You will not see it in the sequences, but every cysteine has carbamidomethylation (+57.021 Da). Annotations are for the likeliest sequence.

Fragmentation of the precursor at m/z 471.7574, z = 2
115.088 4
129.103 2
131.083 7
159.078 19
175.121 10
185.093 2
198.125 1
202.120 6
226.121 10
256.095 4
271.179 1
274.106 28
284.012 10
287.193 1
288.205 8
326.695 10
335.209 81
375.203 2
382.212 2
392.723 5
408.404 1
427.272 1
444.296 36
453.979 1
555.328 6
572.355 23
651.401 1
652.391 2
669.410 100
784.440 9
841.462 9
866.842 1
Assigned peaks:
175.121 → y_1
288.205 → y_2
444.296 → y_4
572.355 → y_5
669.410 → y_6
335.209 → y_6²⁺
784.440 → y_7
392.723 → y_7²⁺
841.462 → y_8
159.078 → b_2
274.106 → b_3
271.179 → y_2-NH3
427.272 → y_4-NH3
555.328 → y_5-NH3
326.695 → y_6-NH3²⁺
256.095 → b_3-H2O
131.083 → a_2
198.125 → internal-PQ-CO
226.121 → internal-PQ
382.212 → internal-PQGV
Peptide matches:
- TGDPQGVIR (prob. 0.99)
Modified residues: none | Elemental formula: C39H67N13O14 | Calculated monoisotopic mass: 941.4930 Da | Precursor mass error: +7.6 ppm | Species: Homo sapiens | Observed mass: 941.500 Da

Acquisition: The sample is from Homo sapiens. Acquired with HCD fragmentation.